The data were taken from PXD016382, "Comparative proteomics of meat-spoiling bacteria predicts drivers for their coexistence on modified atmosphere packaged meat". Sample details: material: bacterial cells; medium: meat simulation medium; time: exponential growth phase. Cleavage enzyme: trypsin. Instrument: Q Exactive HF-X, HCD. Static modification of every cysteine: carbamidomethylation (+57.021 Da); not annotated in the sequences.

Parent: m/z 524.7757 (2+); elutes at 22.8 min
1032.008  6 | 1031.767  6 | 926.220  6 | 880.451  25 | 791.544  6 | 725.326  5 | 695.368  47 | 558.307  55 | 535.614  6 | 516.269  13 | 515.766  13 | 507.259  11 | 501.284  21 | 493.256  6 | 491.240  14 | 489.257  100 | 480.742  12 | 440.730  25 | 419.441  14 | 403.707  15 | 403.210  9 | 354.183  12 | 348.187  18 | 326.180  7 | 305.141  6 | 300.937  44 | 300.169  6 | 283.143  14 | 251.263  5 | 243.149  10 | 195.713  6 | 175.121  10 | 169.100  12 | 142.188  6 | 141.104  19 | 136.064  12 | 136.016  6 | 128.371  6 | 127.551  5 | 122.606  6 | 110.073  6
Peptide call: APGQHGPTQR, almost certain
Mods: none
Formula: C43H69N17O14
Theoretical neutral mass: 1047.5210 Da
Mass error: +15.1 ppm
Bond coverage: 6 of 9
Protein: Small ribosomal subunit protein uS4 (rpsD, A0A1D2KMZ7)
Species: Brochothrix thermosphacta
Precursor neutral mass: 1047.537 Da
Cleavage: one end was not made by the enzyme
Annotated peaks: 110.073: imm(H); 141.104: a2; 169.100: b2; 175.121: y1; 283.143: internal-PGQ; 348.187: y6^2; 354.183: b4; 403.210: y7-H2O^2; 403.707: y7-NH3^2; 440.730: y8^2; 480.742: y9-NH3^2; 489.257: y9^2; 491.240: b5; 501.284: y4; 515.766: prec-H2O^2; 516.269: prec-H2O^2 13C; 558.307: y5; 695.368: y6; 880.451: y8